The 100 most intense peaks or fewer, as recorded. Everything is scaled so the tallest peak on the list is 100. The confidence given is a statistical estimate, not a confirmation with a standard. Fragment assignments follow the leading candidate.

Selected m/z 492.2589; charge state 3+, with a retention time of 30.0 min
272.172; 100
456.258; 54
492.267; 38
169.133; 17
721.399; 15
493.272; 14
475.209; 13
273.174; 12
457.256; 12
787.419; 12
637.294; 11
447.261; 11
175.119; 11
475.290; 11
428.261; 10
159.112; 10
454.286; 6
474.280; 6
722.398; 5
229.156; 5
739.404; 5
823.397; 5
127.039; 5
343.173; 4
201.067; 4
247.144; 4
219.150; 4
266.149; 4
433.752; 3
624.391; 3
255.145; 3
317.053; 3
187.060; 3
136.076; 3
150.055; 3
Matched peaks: imm Y = 136.076, y1 = 175.119, y2-NH3 = 255.145, y2 = 272.172, y2 M+1 = 273.174, b3 = 343.173, a4 = 428.261, b4 = 456.258, y5 = 637.294, b7-H2O = 721.399, b7-H2O M+1 = 722.398, b7 = 739.404, y7 = 823.397
Likeliest peptide: RDAIPVSVSYDPR
Match probability: 0.99
Elemental formula: C64H103N19O21 | Calculated monoisotopic mass: 1473.7576 Da | Precursor mass error: -1.8 ppm | Share of listed intensity explained: 56% | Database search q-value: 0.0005 | Source protein: Allergen Asp f 15 (AFUA_2G12630, O60022) | Residues: 28-40 | Cleavage: one end was not made by the enzyme

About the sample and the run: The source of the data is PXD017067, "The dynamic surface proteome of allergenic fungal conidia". The study profiles surface-exposed and secreted proteins of allergenic fungal conidia by trypsin shaving, comparing the Aspergillus fumigatus surface proteome across growth temperatures and germination stages, and extends the comparison to Alternaria alternata, Penicillium rubens and Cladosporium herbarum. Sample details: material: resting conidia. Protease: trypsin. These spectra were measured on Q Exactive.